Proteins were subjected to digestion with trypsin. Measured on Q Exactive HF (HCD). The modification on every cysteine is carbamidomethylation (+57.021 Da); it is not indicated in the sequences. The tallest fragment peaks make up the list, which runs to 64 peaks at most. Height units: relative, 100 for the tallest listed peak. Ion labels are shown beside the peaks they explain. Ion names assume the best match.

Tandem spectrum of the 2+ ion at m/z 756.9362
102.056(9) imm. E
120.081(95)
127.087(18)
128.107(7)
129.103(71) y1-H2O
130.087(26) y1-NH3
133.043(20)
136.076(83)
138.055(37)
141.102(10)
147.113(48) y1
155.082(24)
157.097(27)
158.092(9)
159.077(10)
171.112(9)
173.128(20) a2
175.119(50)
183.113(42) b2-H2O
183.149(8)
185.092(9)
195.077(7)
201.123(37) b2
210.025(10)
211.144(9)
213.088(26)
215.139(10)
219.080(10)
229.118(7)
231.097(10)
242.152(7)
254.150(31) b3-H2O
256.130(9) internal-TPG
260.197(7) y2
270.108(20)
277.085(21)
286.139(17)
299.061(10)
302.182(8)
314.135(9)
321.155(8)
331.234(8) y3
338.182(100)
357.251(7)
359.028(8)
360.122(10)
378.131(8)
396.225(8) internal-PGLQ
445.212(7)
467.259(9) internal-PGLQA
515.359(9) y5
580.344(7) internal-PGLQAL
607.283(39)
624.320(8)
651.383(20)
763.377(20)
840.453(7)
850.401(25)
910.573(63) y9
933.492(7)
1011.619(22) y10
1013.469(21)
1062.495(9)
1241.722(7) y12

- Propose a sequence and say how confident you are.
  VTATETPGLQALALK (prob. 99%)
Probably co-isolated: M(ox)ETITPTTGFCYSGVGPDYR, 3+, precursor 756.67. Ions: 175.119 [y1] | 277.085 [b2] | 338.182 [y2] | 378.131 [b3] | 607.283 [y5] | 763.377 [y7] | 850.401 [y8] | 1013.469 [y9]